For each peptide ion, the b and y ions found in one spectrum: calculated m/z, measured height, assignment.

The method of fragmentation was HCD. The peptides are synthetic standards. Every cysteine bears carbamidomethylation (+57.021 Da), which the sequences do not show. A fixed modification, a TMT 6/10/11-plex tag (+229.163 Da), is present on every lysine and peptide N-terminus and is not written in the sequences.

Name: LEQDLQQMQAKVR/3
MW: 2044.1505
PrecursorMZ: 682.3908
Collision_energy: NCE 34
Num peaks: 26
175.119 32 y1
274.187 4 y2
343.254 23 b1
351.745 4 y4 2+
415.774 4 y5 2+
472.297 23 b2
481.294 8 y6 2+
545.324 10 y7 2+
600.355 12 b3
609.353 16 y8 2+
631.445 4 y3
665.895 100 y9 2+
702.482 9 y4
715.382 97 b4
723.408 11 y10 2+
787.438 19 y11 2+
828.466 21 b5
830.541 10 y5
851.959 27 y12 2+
886.492 11 b11 2+
936.027 19 b12 2+
956.525 16 b6
961.581 10 y6
1084.584 5 b7
1089.640 7 y7
1215.624 2 b8

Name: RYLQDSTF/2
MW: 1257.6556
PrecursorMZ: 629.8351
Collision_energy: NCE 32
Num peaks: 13
166.086 12 y1
267.134 10 y2
386.271 3 b1
395.742 6 b4 2+
453.256 100 b5 2+
496.772 20 b6 2+
547.296 26 b7 2+
597.251 4 y5
662.419 4 b3
790.477 5 b4
905.504 14 b5
992.536 7 b6
1093.584 4 b7

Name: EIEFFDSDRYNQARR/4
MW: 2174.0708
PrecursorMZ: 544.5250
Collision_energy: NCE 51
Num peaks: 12
175.119 54 y1
201.632 1 y3 2+
321.846 3 y7 3+
322.683 2 y5 2+
331.220 37 y2
359.213 100 b1
389.199 2 y9 3+
404.215 7 y6 2+
472.297 34 b2
601.339 27 b3
748.408 3 b4
852.398 1 y13 2+